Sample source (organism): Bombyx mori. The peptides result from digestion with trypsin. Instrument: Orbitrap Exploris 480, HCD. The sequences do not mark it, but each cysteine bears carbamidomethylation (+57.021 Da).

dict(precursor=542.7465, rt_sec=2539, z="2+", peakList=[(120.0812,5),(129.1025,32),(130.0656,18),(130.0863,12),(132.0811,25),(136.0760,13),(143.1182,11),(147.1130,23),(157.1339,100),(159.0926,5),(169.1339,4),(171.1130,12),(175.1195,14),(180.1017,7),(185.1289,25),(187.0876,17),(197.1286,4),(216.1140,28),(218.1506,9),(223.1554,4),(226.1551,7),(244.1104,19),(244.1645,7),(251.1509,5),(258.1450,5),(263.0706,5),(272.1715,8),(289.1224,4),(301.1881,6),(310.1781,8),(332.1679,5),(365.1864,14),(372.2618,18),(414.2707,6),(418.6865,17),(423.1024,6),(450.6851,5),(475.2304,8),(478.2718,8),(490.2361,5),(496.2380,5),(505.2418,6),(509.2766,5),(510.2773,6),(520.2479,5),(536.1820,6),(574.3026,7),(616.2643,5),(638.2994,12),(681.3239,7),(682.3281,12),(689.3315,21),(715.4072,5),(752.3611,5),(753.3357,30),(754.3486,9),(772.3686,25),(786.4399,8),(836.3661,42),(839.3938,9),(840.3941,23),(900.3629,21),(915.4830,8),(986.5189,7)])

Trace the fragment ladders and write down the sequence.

The 2+ precursor at m/z 542.7465 corresponds to a neutral mass of 1083.478 Da.

y ions read from the C-terminal end; the starting point is water plus a proton (19.018):
y1 147.1130: +128.0952 = K
y2 218.1506: +71.0376 = A
y3 365.1864: +147.0358 = M(+15.99)
y4 478.2718: +113.0854 = L/I
y5 638.2994: +160.0276 = C(+57.02)
y6 753.3357: +115.0363 = D
y7 900.3629: +147.0272 = M(+15.99)
Last y ion to MH+: 184.12 = tentatively A + L/I, order unknown

b ladder as read from the N-terminus, with a proton (1.007) as the base:
b2 185.1289: +184.1216 = tentatively A + L/I, order unknown
b3 332.1679: +147.0390 = M(+15.99)

The steps fix (184.1216 Da)M[+15.9949]DCLM[+15.9949]AK, where a mass stands for residues that they leave open. Read L as L or I.

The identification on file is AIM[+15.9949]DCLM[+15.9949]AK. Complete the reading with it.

- AI: calculated 184.121, observed 184.1216
Whole peptide: calculated 1083.476 Da, measured 1083.478.

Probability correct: 99%
Fragment annotation: 147.11 y1 | 218.15 y2 | 365.19 y3 | 478.27 y4 | 638.30 y5 | 753.34 y6 | 900.36 y7 | 450.69 y7²⁺ | 185.13 b2 | 332.17 b3 | 129.10 y1-H2O | 130.09 y1-NH3 | 301.19 y3-CH4SO | 414.27 y4-CH4SO | 574.30 y5-CH4SO | 689.33 y6-CH4SO | 836.37 y7-CH4SO | 418.69 y7-CH4SO²⁺ | 157.13 a2 | 423.10 M[+15.9949]DC internal | 536.18 IM[+15.9949]DC internal
Probably mixed in: GWSAGDAQYK [z=2] - 244.11 b2 | 310.18 y2 | 509.28 y4 | 681.32 y6 | 752.36 y7 | 839.39 y8